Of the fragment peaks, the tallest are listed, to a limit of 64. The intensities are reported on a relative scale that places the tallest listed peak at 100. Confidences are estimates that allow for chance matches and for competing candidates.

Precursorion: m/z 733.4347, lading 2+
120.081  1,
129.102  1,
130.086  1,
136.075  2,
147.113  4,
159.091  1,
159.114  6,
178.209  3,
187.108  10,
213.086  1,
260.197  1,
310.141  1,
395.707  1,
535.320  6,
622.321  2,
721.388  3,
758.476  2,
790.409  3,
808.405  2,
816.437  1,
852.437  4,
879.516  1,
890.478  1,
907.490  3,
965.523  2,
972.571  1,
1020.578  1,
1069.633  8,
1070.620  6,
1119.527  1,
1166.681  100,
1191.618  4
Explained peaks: y1 at 147.113, y2 at 260.197, y7 at 758.476, y9 at 972.571, y10 at 1069.633, y10++ at 535.320, y11 at 1166.681, b2 at 187.108, b10 at 1020.578, y1-H2O at 129.102, y1-NH3 at 130.086, a2 at 159.114, int. PD at 213.086, int. PPD at 310.141, int. PPDVNV at 622.321
Leading candidate: SVIPPDVNVVSVLK, 99%
Modifications: none | Chemical formula: C67H116N16O20 | Precursor error: -0.2 ppm | Share of listed intensity explained: 79% | Backbone bonds with an ion: 8 of 13 | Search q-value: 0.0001 | From protein: Fanconi anemia group I protein homolog (LOC113492095, A0A7E5VA98) | Taxon: Trichoplusia ni

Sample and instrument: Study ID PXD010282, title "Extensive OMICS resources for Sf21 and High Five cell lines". Species in the dataset: Spodoptera frugiperda and Trichoplusia ni. The proteins had been digested by trypsin. Fragment peaks have been charge-reduced to 1+ wherever their charge could be determined.